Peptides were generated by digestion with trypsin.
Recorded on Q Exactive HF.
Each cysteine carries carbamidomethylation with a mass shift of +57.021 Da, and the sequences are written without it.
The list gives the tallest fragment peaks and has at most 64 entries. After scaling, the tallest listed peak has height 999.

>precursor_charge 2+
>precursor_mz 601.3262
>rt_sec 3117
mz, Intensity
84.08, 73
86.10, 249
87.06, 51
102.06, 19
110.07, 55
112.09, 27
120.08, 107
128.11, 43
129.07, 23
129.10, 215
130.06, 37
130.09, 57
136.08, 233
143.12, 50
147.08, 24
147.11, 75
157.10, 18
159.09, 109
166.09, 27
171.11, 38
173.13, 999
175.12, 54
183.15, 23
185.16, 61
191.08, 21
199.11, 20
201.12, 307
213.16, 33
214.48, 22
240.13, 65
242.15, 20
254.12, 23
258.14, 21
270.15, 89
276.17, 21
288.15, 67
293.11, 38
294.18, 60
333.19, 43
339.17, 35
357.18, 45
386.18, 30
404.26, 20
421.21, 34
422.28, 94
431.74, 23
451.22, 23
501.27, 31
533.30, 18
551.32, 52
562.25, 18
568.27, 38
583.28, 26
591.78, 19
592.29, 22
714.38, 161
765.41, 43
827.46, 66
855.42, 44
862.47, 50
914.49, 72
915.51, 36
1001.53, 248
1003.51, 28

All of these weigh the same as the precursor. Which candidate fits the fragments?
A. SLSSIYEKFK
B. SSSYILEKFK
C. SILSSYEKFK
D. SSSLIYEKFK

A = SLSSIYEKFK.

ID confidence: near certain
Ion assignments: 84.08 -> K-NH3 immonium, 86.10 -> L/I immonium, 102.06 -> E immonium, 120.08 -> F immonium, 129.10 -> y1-H2O, 130.09 -> y1-NH3, 136.08 -> Y immonium, 147.11 -> y1, 173.13 -> a2, 201.12 -> b2, 240.13 -> int. EK-H2O, 258.14 -> int. EK, 270.15 -> b3-H2O, 276.17 -> y2-H2O, 288.15 -> b3, 293.11 -> int. YE, 294.18 -> y2, 357.18 -> b4-H2O, 404.26 -> y3-H2O, 421.21 -> int. YEK, 422.28 -> y3, 451.22 -> int. SSIY, 533.30 -> y4-H2O, 551.32 -> y4, 568.27 -> int. YEKF, 714.38 -> y5, 827.46 -> y6, 914.49 -> y7, 1001.53 -> y8